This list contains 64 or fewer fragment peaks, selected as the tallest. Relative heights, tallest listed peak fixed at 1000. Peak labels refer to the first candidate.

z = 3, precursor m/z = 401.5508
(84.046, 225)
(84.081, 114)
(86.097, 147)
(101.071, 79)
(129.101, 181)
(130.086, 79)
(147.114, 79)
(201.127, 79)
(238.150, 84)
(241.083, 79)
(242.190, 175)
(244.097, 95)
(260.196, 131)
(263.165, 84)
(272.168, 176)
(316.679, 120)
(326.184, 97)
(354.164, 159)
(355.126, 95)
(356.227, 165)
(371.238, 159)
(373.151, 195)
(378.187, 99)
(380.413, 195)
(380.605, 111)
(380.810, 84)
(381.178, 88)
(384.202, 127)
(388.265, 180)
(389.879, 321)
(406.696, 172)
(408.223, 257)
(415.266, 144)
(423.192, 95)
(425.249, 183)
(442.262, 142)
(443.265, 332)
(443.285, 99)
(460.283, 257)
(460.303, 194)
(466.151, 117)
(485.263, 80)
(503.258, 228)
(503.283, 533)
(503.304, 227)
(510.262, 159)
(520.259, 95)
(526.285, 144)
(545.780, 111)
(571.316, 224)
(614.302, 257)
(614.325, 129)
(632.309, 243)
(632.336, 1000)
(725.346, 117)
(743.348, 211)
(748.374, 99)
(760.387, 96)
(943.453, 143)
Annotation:
147.114  y(1) +K
260.196  y(2) +I
503.283  y(4) +DQ
632.336  y(5) +E
760.387  y(6) +Q
242.190  b(2) +KL
356.227  b(4) +GG
443.265  b(5) +S
571.316  b(6) +Q
943.453  b(9) +EDQ
130.086  y(1)-NH3
485.263  y(4)-H2O
614.325  y(5)-H2O
743.348  y(6)-NH3
425.249  b(5)-H2O
520.259  b(10)-NH3 2+
415.266  a(5)
84.046  immonium E-H2O
84.081  immonium K-NH3
86.097  immonium L/I
101.071  immonium Q
Candidate: KLGGSQEDQIK 0.99
Modified residues: none
Theoretical neutral mass: 1201.6303 Da
Precursor error: +0.3 ppm
Matched intensity: 43%
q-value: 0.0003
Protein match: Transaldolase (TALDO1, P37837)
Protein's organism: Homo sapiens
Stretches of unproven order: K1-L2, D8-Q9

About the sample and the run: Source organism: Homo sapiens. The sample: strain: induced pluripotent stem cell line 606A1, passage 46; material: cell lysate. The proteins were cleaved with trypsin. Recorded on TripleTOF 5600.